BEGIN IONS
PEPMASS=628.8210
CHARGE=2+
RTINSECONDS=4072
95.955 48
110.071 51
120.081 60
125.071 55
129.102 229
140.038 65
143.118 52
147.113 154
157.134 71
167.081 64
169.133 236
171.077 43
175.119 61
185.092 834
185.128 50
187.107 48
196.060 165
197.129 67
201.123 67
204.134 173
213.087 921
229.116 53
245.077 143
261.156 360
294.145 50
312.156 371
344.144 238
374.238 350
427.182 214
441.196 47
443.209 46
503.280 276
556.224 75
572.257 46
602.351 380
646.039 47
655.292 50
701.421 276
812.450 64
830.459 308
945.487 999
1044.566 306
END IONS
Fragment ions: 147.113 y1+ +K; 204.134 y2+ +G; 261.156 y3+ +G; 374.238 y4+ +L; 503.280 y5+ +E; 602.351 y6+ +V; 701.421 y7+ +V; 830.459 y8+ +E; 945.487 y9+ +D; 213.087 b2+ +DP; 312.156 b3+ +V; 427.182 b4+ +D; 556.224 b5+ +E; 655.292 b6+ +V; 129.102 y1-H2O+; 187.107 y2-NH3+; 812.450 y8-H2O+; 294.145 b3-H2O+; 185.092 a2+; 169.133 int. PV-CO; 197.129 int. PV; 201.123 int. EV-CO; 229.116 int. EV; 245.077 int. DE; 344.144 int. VDE; 441.196 int. PVDE
Candidate: DPVDEVVELGGK
Reliability: 99%
Chemical formula: C54H89N13O21; Calculated mass: 1255.6296 Da; Bond coverage: 10 of 11; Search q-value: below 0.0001; Observed mass: 1255.627 Da; Order taken from the database: D1-P2

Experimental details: The sample comes from Microbacterium sp. The sample: strain: HG3. Protein digestion was performed with trypsin. MS/MS acquired on Q Exactive HF.